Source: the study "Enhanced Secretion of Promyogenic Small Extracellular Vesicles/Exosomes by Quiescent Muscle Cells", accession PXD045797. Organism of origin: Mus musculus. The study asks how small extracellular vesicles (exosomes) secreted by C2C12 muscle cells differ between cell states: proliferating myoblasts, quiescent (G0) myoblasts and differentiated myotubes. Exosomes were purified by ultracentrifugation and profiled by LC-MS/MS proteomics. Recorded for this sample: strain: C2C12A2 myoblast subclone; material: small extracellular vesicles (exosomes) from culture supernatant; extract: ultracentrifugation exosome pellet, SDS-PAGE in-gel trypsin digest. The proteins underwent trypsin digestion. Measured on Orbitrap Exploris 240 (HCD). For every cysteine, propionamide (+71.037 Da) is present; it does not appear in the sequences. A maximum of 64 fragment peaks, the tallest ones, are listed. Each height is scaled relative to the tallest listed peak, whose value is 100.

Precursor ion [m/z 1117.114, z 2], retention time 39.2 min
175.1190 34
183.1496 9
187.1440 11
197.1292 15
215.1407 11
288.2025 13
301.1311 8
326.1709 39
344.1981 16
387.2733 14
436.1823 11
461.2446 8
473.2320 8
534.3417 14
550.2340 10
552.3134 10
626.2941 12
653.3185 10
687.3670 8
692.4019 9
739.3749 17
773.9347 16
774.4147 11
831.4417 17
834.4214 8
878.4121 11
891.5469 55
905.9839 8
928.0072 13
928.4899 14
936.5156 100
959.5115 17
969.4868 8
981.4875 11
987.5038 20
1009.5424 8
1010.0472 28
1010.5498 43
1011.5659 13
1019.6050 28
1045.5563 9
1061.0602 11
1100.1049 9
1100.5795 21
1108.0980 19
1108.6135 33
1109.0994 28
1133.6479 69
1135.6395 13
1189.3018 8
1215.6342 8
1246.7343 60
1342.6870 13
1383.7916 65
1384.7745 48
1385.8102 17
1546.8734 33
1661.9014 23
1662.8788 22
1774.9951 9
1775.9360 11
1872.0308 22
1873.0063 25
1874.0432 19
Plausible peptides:
1. LTFPLDYHLNQPFLFVLR, probability 0.75
2. LTFPLDYHLNQPFIFVLR, probability 0.20
Leucine and isoleucine cannot be told apart here.
Interpreted peaks for the leading candidate: 175.1190 (y1), 187.1440 (a2), 197.1292 (b2-H2O), 215.1407 (b2), 288.2025 (y2), 301.1311 (int. YH), 326.1709 (int. PLD), 344.1981 (b3-H2O), 387.2733 (y3), 534.3417 (y4), 626.2941 (int. PLDYH), 687.3670 (b6), 692.4019 (y11^2+), 739.3749 (int. PLDYHL), 773.9347 (y12^2+), 831.4417 (y13^2+), 891.5469 (y7), 928.0072 (y15-NH3^2+), 936.5156 (y15^2+), 969.4868 (b8-H2O), 987.5038 (b8), 1010.0472 (y16^2+), 1010.5498 (y16^2+ iso1), 1019.6050 (y8), 1100.5795 (b9), 1108.0980 (p-H2O^2+), 1108.6135 (p-NH3^2+), 1133.6479 (y9), 1246.7343 (y10), 1342.6870 (b11), 1383.7916 (y11), 1546.8734 (y12), 1661.9014 (y13), 1774.9951 (y14), 1872.0308 (y15)